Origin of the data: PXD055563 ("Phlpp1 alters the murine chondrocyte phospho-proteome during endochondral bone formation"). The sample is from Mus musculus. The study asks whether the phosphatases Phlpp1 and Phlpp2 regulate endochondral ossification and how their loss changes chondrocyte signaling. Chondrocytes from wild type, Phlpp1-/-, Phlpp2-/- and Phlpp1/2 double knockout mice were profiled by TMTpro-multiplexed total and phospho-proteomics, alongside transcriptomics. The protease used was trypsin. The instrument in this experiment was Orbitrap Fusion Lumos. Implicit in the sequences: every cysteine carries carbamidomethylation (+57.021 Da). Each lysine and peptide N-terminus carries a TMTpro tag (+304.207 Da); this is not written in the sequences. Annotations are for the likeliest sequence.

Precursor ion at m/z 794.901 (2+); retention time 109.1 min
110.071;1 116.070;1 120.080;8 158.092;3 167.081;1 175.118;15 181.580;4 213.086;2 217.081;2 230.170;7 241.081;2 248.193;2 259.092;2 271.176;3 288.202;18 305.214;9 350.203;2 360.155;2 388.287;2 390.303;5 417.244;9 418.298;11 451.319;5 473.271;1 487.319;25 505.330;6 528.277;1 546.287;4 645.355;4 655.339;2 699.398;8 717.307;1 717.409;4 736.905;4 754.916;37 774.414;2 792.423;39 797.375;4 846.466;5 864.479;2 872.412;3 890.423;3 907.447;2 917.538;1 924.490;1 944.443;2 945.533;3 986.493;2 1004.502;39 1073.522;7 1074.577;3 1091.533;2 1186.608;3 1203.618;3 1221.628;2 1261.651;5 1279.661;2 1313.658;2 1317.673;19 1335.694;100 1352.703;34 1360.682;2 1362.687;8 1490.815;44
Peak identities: 175.118 [y1], 288.202 [y2], 417.244 [y3], 546.287 [y4], 645.355 [y5], 792.423 [y6], 907.447 [y7], 1004.502 [y8], 418.298 [b1], 797.375 [b4], 944.443 [b5], 158.092 [y1-NH3], 271.176 [y2-NH3], 528.277 [y4-H2O], 774.414 [y6-H2O], 890.423 [y7-NH3], 986.493 [y8-H2O], 1073.522 [y9-H3PO4], 487.319 [b2-H3PO4], 699.398 [b4-H3PO4], 846.466 [b5-H3PO4], 945.533 [b6-H3PO4], 1074.577 [b7-H3PO4], 1203.618 [b8-H3PO4], 390.303 [a1], 213.086 [internal-PD], 241.081 [internal-EE-H2O], 259.092 [internal-EE], 360.155 [internal-PDF], 717.307 [internal-PDFVEE], 120.080 [F immonium], 305.214 [cleaved tag]
Sequences that fit: {"LS[Phospho]PDFVEELR": "firm, 99%"}
Monoisotopic mass: 1587.7870 Da; Matched intensity: 44%; Cleavages seen: 9 of 9; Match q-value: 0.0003